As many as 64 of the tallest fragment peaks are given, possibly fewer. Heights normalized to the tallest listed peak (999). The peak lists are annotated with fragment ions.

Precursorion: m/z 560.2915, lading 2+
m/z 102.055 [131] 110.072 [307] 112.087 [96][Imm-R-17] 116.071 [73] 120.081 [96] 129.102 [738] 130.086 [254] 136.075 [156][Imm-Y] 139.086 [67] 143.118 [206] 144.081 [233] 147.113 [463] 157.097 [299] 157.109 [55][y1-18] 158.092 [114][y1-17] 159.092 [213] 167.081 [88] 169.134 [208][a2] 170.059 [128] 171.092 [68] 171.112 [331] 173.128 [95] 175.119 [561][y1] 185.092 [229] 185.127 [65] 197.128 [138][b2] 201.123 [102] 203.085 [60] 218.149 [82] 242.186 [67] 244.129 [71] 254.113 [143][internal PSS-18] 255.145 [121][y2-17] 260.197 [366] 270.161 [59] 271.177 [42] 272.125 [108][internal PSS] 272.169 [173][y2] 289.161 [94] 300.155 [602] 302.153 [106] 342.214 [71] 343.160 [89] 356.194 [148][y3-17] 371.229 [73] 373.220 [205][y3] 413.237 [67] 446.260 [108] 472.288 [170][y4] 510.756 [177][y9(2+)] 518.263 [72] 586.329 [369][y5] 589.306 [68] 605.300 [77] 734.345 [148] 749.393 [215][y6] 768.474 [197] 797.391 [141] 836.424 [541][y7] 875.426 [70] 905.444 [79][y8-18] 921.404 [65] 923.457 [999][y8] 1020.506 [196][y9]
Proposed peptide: VPSSYNVTPR
Match confidence: 0.99
Modifications: none; Chemical formula: C49H78N14O16; Mass error: -3.2 ppm; Share of listed intensity explained: 42%; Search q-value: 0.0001; Stretches of unproven order: none

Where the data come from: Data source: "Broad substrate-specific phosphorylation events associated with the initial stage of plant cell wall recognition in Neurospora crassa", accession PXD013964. Sample: Neurospora crassa. Recorded for this sample: strain: FGSC 2489; genotype: wild type; medium: Vogel's salts, pre-grown on 2% sucrose; treatment: glucomannodextrins; dose: 2 mM; time: 2 minute. Protease: trypsin. Tandem mass spectra were obtained on Q Exactive.